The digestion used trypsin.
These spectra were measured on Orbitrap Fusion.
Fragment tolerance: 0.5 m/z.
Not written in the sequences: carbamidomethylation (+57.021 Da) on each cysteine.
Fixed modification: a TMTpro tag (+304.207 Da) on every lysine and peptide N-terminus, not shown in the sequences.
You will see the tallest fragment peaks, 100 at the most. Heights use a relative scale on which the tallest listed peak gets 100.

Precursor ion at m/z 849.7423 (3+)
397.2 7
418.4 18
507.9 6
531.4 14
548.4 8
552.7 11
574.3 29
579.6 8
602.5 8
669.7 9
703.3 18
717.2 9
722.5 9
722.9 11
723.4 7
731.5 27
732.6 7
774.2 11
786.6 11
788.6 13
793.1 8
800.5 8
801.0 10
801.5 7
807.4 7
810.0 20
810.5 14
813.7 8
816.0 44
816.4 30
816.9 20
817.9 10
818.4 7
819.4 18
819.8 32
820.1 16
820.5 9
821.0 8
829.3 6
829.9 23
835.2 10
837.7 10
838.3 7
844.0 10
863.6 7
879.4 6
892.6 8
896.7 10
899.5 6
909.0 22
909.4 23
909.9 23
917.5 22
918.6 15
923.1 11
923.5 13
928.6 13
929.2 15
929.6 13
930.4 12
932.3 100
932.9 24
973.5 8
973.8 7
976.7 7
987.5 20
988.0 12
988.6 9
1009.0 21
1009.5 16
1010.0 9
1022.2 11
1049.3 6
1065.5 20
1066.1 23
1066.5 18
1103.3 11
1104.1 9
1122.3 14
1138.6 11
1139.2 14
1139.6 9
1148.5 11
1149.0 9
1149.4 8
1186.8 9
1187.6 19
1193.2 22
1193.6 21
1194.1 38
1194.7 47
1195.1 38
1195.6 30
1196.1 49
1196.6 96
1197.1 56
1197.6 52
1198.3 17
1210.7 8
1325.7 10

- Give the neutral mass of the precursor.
  Computed: 2546.205 Da. Method: (m/z − 1.00728) × 3.

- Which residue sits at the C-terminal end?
  R = arginine.

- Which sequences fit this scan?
  LLAEGEGCAPCRPEECAAPR
Confidence in the match: 0.99

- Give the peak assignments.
    397.2 y4-NH3
  418.4 b1
  531.4 b2
  574.3 y5
  602.5 b3
  703.3 y6
  731.5 b4
  732.6 b4 M+1
  788.6 b5
  810.0 b12++
  816.0 y14++
  844.0 p-H2O+++
  899.5 b6-H2O
  909.0 y16++
  917.5 b6
  918.6 b6 M+1
  923.1 b14++
  929.6 y8
  973.5 y17++
  987.5 b15++
  1009.0 y18++
  1065.5 y19++
  1103.3 b17++
  1138.6 b18++

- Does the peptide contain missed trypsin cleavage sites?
  None were missed.

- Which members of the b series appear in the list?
  b1, b2, b3, b4, b5, b6, b12, b14, b15, b17 and b18.

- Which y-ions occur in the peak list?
  y5, y6, y8, y14, y16, y17, y18 and y19.